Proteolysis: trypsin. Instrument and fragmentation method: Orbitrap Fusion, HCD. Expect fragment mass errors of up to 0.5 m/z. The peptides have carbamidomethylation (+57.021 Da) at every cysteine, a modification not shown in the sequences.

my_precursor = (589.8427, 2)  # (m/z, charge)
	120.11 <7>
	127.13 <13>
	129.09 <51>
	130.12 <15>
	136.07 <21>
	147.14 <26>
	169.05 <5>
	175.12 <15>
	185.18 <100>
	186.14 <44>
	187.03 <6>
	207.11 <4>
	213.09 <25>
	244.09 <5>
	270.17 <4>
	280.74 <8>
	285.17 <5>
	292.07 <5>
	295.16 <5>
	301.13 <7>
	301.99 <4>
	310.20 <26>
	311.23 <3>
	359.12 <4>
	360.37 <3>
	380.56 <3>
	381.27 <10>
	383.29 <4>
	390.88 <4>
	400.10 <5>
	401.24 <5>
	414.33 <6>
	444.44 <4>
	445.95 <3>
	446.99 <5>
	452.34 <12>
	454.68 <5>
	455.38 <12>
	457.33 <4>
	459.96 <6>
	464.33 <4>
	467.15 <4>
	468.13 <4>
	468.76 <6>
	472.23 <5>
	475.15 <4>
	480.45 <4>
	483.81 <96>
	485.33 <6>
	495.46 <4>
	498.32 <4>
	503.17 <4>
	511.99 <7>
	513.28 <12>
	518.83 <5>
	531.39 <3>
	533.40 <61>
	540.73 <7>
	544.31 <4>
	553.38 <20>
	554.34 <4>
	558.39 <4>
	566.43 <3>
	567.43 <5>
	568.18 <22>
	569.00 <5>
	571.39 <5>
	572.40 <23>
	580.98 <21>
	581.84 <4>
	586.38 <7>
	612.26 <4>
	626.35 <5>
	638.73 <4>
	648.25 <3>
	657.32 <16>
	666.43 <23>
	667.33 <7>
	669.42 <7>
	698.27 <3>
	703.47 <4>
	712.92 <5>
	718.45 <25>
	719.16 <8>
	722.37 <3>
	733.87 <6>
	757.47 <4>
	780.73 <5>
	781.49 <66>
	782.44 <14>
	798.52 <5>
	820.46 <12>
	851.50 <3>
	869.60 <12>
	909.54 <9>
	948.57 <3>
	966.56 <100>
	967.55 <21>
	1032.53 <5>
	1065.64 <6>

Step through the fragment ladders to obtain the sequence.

Neutral mass 1177.671 Da (precursor m/z 589.8427, 2+).

Reading from the C-terminal end, the y series starts at water plus a proton (19.018):
y1 147.14: +128.12 = K/Q
y2 310.20: +163.06 = Y
y4 452.34: +142.14 = perhaps A + A
y5 553.38: +101.04 = T
y6 666.43: +113.05 = L/I
y7 781.49: +115.06 = D
y8 909.54: +128.05 = K/Q
y9 966.56: +57.02 = G
y10 1065.64: +99.08 = V
From: last y ion; to: whole peptide (MH+); difference: 113.04 = L/I

In the b series, reading runs from the N-terminus and begins at a proton (1.007):
b2 213.09: +212.08 = a gap (could be D + P, or L/I + V, in either order)
b3 270.17: +57.08 = G
b5 513.28: +243.11 = a gap (could be D + K/Q, or E + N, or G + W, or R + S, in either order)
b6 626.35: +113.07 = L/I
b8 798.52: +172.17 = a gap (could be A + T, or D + G, in either order)
b9 869.60: +71.08 = A
b10 1032.53: +162.93 = Y
Gap between the last b ion and the whole peptide (MH+, less water): 128.14 = K/Q

Across the two ladders, b 798.52 to the complement of y 452.34: 71.17 = A

Sequence matched: LVGKDITAAYK (theoretical mass 1177.671 Da). Caveat: nothing in these steps tells L from I or K from Q.

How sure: 0.99
What each peak is: 147.14 = y1+; 310.20 = y2+; 452.34 = y4+; 553.38 = y5+; 666.43 = y6+; 781.49 = y7+; 909.54 = y8+; 455.38 = y8++; 966.56 = y9+; 483.81 = y9++; 1065.64 = y10+; 533.40 = y10++; 213.09 = b2+; 270.17 = b3+; 513.28 = b5+; 626.35 = b6+; 798.52 = b8+; 869.60 = b9+; 1032.53 = b10+; 129.09 = y1-H2O+; 948.57 = y9-H2O+; 851.50 = b9-H2O+; 185.18 = a2+; 485.33 = a5+; 381.27 = y3+ or b4-NH3+; 580.98 = parent-H2O++; 136.07 = imm(Y); 554.34 = y5+ iso1; 667.33 = y6+ iso1; 782.44 = y7+ iso1; 967.55 = y9+ iso1